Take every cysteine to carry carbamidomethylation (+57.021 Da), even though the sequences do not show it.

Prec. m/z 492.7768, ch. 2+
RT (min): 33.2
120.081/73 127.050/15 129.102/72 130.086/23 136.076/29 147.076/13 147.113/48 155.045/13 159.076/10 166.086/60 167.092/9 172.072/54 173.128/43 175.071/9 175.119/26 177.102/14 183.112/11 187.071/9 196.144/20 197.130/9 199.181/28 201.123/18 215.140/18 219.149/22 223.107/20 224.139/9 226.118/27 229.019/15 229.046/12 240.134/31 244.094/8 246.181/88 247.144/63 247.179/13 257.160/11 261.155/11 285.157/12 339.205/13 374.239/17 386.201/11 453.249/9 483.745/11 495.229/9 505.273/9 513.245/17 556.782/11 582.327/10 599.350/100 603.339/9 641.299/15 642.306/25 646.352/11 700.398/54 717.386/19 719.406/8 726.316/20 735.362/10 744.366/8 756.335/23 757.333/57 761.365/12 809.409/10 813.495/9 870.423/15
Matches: {"GNITPQLNK": "99%"}
Mods: none
Elemental formula: C42H73N13O14
Mass error: -1.0 ppm
Matched intensity: 30%
Bond coverage: 6 of 8
Source protein: Bridge-like lipid transfer protein family member 3B (BLTP3B, A0JNW5)
Location: 674-682
Fragment matches: 599.350 y_5, 129.102 y_1-H2O, 172.072 b_2, 700.398 y_6, 147.113 y_1, 130.086 y_1-NH3, 374.239 y_3, 339.205 int. PQL, 155.045 b_2-NH3, 285.157 b_3, 257.160 a_3, 261.155 y_2, 386.201 b_4, 582.327 y_5-NH3

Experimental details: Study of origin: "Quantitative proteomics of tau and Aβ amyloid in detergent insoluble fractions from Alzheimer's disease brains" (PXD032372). Sample species: Homo sapiens. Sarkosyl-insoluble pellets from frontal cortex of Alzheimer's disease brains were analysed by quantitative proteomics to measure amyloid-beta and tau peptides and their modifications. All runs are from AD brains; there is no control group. Digestion was done with trypsin. The fragmentation method was HCD, and the measurements were made on Orbitrap Eclipse.